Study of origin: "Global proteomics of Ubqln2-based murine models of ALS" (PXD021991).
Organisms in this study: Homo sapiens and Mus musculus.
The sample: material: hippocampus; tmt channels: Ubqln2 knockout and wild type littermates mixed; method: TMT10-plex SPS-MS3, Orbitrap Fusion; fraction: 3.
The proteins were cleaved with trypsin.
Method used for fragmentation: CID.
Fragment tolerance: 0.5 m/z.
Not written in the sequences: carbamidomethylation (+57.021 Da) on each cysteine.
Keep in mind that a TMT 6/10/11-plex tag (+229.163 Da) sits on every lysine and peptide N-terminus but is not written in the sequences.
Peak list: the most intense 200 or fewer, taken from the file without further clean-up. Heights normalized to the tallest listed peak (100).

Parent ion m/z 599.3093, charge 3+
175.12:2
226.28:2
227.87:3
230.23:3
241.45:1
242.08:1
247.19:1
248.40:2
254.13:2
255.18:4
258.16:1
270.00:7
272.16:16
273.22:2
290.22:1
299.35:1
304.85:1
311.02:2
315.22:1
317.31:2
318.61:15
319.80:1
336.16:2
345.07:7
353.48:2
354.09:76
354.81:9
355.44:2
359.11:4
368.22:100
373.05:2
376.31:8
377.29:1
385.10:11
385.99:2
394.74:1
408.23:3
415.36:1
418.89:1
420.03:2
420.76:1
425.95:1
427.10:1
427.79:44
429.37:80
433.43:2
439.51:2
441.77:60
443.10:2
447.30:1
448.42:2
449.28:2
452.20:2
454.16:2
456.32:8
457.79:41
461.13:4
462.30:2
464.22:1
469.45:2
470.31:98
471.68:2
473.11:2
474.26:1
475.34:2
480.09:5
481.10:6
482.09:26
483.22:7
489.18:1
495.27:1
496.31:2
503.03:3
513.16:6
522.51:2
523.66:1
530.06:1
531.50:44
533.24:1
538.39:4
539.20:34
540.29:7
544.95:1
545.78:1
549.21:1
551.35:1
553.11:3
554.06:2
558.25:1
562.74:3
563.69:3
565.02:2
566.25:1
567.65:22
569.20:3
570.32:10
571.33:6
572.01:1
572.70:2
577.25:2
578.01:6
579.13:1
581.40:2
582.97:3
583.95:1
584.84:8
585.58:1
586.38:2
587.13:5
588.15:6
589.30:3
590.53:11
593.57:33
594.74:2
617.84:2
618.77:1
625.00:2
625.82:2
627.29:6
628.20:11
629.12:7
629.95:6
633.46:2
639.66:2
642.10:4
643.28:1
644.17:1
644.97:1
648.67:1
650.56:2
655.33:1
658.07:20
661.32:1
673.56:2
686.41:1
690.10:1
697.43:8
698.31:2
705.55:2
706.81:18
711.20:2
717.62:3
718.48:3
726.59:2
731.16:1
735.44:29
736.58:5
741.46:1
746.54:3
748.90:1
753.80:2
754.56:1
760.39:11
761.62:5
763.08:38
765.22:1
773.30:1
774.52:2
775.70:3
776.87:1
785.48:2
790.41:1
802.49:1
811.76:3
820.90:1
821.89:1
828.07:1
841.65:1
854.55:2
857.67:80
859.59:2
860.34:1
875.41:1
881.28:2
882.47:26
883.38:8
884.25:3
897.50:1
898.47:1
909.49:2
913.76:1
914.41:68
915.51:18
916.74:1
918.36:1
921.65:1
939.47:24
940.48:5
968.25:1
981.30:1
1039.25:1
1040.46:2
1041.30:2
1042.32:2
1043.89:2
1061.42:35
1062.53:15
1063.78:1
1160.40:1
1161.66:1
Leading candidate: DHGPVFGPCSQLPR
Match confidence: 99%
Chemical formula: C76[13C]4H123N22[15N]O22S; Explained intensity: 60%; Stretches of unproven order: C9-S10
Fragment assignments:
368.22  b5++ or y3-NH3
470.31  b7++
429.37  y7++
914.41  y8
441.77  b6++
531.50  y9++
457.79  y8++
763.08  b12++
1061.42  y9
539.20  b3
593.57  parent-H2O+++
735.44  b5
482.09  b2
882.47  b6
939.47  b7
658.07  y12++
915.51  y8 isotope
706.81  b11++
272.16  y2
318.61  b4++
1062.53  y9 isotope
760.39  y6
385.10  y3
883.38  b6 isotope
345.07  b1
483.22  b2 isotope
540.29  b3 isotope
513.16  y4
736.58  b5 isotope
940.48  b7 isotope
385.99  y3 isotope
175.12  y1